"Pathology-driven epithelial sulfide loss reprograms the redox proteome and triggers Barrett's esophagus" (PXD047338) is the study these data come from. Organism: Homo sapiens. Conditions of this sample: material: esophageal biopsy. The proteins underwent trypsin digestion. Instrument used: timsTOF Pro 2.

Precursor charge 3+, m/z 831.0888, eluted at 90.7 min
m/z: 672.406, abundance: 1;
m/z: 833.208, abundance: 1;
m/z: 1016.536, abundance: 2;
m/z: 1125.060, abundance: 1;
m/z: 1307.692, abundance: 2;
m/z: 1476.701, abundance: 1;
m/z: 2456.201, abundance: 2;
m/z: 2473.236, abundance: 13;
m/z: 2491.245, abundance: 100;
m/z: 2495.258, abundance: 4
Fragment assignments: 672.406 y6+, 1125.060 y19++, 1476.701 b12+, 2491.245 parent+
Shortlist: {"ELDDQEKVLDKYEDVVQGLQK": "60%"}
Observed mass: 2490.245 Da